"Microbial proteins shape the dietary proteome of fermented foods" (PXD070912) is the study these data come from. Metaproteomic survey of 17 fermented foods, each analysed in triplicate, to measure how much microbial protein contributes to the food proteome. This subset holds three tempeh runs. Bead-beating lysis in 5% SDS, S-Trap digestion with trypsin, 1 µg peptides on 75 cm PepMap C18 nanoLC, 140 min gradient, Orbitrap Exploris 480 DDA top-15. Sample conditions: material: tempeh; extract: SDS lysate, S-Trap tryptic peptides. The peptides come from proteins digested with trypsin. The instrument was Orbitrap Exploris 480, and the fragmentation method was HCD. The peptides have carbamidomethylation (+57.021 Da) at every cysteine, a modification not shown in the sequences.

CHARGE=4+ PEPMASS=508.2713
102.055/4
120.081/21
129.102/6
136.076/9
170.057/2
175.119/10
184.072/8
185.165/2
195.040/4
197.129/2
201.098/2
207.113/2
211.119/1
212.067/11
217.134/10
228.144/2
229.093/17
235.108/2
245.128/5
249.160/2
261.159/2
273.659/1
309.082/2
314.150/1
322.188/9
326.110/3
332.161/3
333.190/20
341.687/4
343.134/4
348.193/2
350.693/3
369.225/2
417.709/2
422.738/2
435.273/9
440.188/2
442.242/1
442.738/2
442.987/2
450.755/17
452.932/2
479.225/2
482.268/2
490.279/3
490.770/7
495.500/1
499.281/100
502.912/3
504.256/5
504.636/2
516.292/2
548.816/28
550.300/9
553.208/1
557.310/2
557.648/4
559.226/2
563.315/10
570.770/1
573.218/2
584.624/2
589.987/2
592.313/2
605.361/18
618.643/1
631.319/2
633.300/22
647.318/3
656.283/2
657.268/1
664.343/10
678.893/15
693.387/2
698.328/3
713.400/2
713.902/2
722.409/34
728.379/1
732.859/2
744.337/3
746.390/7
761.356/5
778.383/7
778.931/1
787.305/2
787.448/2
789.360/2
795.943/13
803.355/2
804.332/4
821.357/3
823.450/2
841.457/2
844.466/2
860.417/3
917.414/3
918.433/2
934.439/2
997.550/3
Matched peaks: 175.119 -> y1, 273.659 -> y4^2, 450.755 -> y7^2, 997.550 -> y8, 499.281 -> y8^2, 333.190 -> y8^3, 548.816 -> y9^2, 605.361 -> y10^2, 678.893 -> y11^2, 452.932 -> y11^3, 722.409 -> y12^2, 795.943 -> y13^2, 844.466 -> y14^2, 563.315 -> y14^3, 422.738 -> y14^4, 229.093 -> b2, 343.134 -> b3, 440.188 -> b4, 821.357 -> b7, 934.439 -> b8, 442.242 -> y7-NH3^2, 490.279 -> y8-H2O^2, 490.770 -> y8-NH3^2, 713.400 -> y12-H2O^2, 212.067 -> b2-NH3, 326.110 -> b3-NH3, 656.283 -> b6-H2O, 657.268 -> b6-NH3, 803.355 -> b7-H2O, 804.332 -> b7-NH3, 917.414 -> b8-NH3, 201.098 -> a2, 197.129 -> int. VP, 207.113 -> int. FS-CO, 217.134 -> int. PF-CO, 235.108 -> int. FS, 245.128 -> int. PF, 261.159 -> int. FL, 314.150 -> int. PFS-H2O, 332.161 -> int. PFS, 348.193 -> int. SFL, 592.313 -> int. PFSFL, 102.055 -> immonium E, 120.081 -> immonium F, 713.902 -> y12-H2O^2 M+1
Putative peptide: NNNPFSFLVPPKESQRR
ID confidence: 99%
Modifications: none
Monoisotopic mass: 2029.0494 Da
Precursor error: +3.3 ppm
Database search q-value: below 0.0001
Residues the ladder does not order: P11-E13, S14-R16
Another precursor seems to contribute: ARFEELNIDLFR/3 at m/z 508.27, with 228.144 -> b2, 322.188 -> y2, 435.273 -> y3, 504.256 -> b4, 550.300 -> y4, 633.300 -> b5